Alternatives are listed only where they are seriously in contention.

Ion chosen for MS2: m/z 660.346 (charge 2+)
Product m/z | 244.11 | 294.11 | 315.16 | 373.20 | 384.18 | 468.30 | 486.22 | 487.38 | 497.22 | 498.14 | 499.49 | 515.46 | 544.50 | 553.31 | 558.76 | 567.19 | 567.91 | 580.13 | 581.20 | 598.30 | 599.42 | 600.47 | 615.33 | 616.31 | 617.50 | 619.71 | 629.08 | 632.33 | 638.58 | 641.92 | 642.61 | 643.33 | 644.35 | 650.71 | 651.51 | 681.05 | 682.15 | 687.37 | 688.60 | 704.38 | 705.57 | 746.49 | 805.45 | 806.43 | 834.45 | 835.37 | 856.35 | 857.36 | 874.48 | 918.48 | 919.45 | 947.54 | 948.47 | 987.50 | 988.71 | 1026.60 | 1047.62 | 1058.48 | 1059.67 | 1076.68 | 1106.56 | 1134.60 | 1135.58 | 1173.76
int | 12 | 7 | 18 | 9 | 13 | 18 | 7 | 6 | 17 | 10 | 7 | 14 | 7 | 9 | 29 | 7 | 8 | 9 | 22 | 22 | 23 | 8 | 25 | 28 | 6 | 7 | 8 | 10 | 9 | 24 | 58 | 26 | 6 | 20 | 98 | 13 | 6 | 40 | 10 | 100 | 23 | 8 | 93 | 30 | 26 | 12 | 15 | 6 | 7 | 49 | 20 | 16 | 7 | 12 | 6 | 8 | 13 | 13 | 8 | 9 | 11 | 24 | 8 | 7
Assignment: ANSELTPELAFK
ID confidence: 99%
Modified residues: none; Molecular formula: C59H94N14O20; Monoisotopic mass: 1318.6769 Da; From protein: Phosphoglucosamine mutase (glmM, A0A7V9Z8Z9); Measured neutral mass: 1318.677 Da; Cleavage: one end was not made by the enzyme; Order not shown by the fragments: A1-N2, P7-A10
Peak annotations: 294.11 [y2]; 384.18 [b4-H2O]; 497.22 [b5-H2O]; 567.91 [y10++]; 598.30 [b6-H2O]; 616.31 [b6]; 617.50 [b6 iso1]; 651.51 [prec-H2O++]; 687.37 [y6-NH3]; 704.38 [y6]; 705.57 [y6 iso1]; 805.45 [y7]; 806.43 [y7 iso1]; 918.48 [y8]; 919.45 [y8 iso1]; 1026.60 [b10]; 1047.62 [y9]; 1134.60 [y10]; 1135.58 [y10 iso1]; 1173.76 [b11]

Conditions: This one is from Thermaerobacillus caldiproteolyticus. Recorded for this sample: strain: 1A02591; material: culture supernatant (secretome); medium: casein medium (0.3% casein, 0.2% yeast extract, artificial seawater, pH 7.5); time: 12 h growth at 55°C; extract: TCA/acetone precipitated proteins, trypsin digest; genome: JAEILW000000000. Digestion was done with trypsin. Instrument = LTQ Orbitrap Elite; fragmentation = CID. Fragment tolerance: 0.5 m/z.